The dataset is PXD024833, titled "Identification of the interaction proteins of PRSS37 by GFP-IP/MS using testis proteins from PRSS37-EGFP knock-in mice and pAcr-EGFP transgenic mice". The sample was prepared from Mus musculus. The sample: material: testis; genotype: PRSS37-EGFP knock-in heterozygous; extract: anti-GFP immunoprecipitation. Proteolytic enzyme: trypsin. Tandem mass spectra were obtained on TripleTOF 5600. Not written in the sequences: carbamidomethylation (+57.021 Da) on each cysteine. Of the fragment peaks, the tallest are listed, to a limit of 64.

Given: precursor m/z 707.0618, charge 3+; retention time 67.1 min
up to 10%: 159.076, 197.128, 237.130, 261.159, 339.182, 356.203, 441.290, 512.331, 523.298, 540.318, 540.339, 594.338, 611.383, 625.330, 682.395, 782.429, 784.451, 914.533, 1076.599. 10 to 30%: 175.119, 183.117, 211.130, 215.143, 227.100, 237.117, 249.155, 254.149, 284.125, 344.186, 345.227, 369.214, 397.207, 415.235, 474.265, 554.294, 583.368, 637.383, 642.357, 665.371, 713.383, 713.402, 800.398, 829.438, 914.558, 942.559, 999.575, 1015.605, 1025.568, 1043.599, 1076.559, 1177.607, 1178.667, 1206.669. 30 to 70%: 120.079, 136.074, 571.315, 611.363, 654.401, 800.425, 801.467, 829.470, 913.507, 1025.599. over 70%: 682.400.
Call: RAQLAAAFITYLSAAPEGLR
Probability: 0.99
Lower-ranked matches: none
Mods: none
Chemical formula: C96H155N27O27
Calculated monoisotopic mass: 2118.1586 Da
Precursor mass error: +2.4 ppm
Explained intensity: 77%
Bonds covered: 15 of 19
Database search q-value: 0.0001
Neutral mass: 2118.164 Da
Fragment assignments:
mz,ion
175.12,y1
345.23,y3
474.27,y4
571.32,y5
642.36,y6
713.40,y7
800.43,y8
913.51,y9
1076.56,y10
1177.61,y11
356.20,b3
540.32,b5
611.36,b6
682.40,b7
829.47,b8
415.24,b8 2+
942.56,b9
1043.60,b10
1206.67,b11
554.29,y5-NH3
625.33,y6-NH3
782.43,y8-H2O
339.18,b3-NH3
523.30,b5-NH3
594.34,b6-NH3
665.37,b7-NH3
1025.60,b10-H2O
512.33,a5
583.37,a6
654.40,a7
801.47,a8
914.56,a9
1015.61,a10
1178.67,a11
159.08,int. SA
261.16,int. FI
284.13,int. PEG
397.21,int. PEGL
120.08,immonium F
136.07,immonium Y